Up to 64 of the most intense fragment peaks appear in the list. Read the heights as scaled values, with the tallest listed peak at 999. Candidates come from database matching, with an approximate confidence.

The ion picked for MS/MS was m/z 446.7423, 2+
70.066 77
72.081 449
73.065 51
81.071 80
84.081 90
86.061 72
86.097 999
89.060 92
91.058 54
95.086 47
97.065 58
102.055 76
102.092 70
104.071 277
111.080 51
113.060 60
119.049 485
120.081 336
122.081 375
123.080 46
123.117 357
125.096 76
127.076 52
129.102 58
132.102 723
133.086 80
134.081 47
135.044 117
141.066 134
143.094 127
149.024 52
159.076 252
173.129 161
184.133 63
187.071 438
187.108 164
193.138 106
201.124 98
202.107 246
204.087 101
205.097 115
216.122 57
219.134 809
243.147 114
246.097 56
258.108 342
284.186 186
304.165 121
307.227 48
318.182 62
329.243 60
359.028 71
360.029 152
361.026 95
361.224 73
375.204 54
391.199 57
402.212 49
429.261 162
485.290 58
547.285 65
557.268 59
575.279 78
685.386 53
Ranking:
  GEALGFVSL (0.99)
Mods: none; Chemical formula: C41H65N9O13; Calculated monoisotopic mass: 891.4702 Da; Explained intensity: 51%; Protein match: Ribonucleases P/MRP protein subunit POP1 (POP1, Q99575); Location: 979-987; Protein's organism: Homo sapiens; Measured neutral mass: 891.470 Da; Order not shown by the fragments: G1-E2, L4-F6
Fragment matches: 86.10: immonium L/I | 219.13: y2 | 132.10: y1 | 72.08: immonium V | 187.07: b2 | 258.11: b3 | 120.08: immonium F | 159.08: a2 | 187.11: int(VS) | 304.17: int(GFV) | 205.10: int(GF) | 201.12: y2-H2O | 575.28: b6 | 102.06: immonium E | 547.29: a6 | 318.18: int(LGF) | 557.27: b6-H2O | 391.20: int(GFVS)

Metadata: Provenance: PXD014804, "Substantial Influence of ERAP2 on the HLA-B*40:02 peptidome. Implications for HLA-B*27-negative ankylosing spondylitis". Organism(s): Homo sapiens. The sample: strain: HMy2.C1R transfected with HLA-B*40:02; material: B lymphoblastoid cells; extract: HLA class I-bound peptides (W6/32 immunoaffinity, acid elution). No protease was used to prepare these peptides. Fragment spectra were generated by HCD and measured on Q Exactive.